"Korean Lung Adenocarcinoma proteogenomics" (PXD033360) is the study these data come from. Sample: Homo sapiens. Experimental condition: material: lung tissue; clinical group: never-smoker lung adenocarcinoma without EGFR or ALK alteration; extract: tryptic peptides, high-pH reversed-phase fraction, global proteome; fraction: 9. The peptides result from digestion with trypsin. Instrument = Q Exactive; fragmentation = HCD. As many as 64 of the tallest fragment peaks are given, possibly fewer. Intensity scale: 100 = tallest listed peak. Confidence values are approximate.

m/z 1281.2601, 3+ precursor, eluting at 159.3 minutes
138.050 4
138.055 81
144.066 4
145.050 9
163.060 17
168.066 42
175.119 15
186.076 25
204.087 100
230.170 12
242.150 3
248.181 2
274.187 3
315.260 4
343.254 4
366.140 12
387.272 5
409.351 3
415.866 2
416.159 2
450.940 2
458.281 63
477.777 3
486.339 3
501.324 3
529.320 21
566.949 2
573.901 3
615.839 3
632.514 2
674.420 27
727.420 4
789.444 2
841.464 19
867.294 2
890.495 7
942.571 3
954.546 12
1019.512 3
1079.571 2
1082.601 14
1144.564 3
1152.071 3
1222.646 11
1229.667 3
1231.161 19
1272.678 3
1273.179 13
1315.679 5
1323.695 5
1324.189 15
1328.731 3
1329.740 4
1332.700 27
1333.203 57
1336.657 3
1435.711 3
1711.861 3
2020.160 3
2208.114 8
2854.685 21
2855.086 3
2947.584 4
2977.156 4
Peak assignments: HexNAc fragment oxonium at 138.055, HexNAc fragment oxonium at 144.066, HexNAc-2H2O oxonium at 168.066, y1 at 175.119, HexNAc-H2O oxonium at 186.076, HexNAc oxonium at 204.087, intact tag at 230.170, internal LQ at 242.150, y2 at 274.187, a1 at 315.260, b1 at 343.254, HexHexNAc oxonium at 366.140, y3 at 387.272, b2 at 458.281, y4 at 486.339, a3 at 501.324, b3 at 529.320, y6 at 674.420, b5 at 727.420, y7 at 789.444, b6 at 841.464, y8 at 890.495, b7 at 954.546, b8 at 1082.601, b9 at 1229.667, Y0^2 at 1231.161, b10 at 1328.731, b10 iso1 at 1329.740, Y1^2 at 1332.700, Y1^2 iso1 at 1333.203
Matches:
1. (tmt)-LDAPTNLQFVNETDSTVLVR carrying about 1378 Da of N-glycan of unsettled composition, taking the precursor as the M+2 isotope peak (prob. 0.90)
Precursor neutral mass: 3840.758 Da